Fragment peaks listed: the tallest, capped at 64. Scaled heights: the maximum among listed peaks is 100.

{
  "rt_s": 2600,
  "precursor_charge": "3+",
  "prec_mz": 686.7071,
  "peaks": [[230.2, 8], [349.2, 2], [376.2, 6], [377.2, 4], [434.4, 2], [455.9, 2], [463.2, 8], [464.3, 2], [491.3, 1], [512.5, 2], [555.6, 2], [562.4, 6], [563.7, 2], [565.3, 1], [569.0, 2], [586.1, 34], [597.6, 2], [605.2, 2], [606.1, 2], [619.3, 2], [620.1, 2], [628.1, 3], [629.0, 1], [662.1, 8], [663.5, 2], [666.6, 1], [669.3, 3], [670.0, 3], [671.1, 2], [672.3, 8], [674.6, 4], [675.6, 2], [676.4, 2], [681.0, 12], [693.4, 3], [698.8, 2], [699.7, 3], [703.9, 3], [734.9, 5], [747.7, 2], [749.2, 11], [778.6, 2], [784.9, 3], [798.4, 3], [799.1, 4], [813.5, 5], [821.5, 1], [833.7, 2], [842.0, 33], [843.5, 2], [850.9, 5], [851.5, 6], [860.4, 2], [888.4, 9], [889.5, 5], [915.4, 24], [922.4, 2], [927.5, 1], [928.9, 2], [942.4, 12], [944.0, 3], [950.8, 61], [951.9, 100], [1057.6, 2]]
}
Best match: not identified
Precursor neutral mass: 2057.099 Da

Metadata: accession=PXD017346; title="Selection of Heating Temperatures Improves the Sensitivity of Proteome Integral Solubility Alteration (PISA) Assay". Derived from Homo sapiens. The sample: material: cell line lysate. Cleaved with trypsin. Instrument: Orbitrap Fusion, CID. The fragment scans are low resolution (about ±0.5 m/z).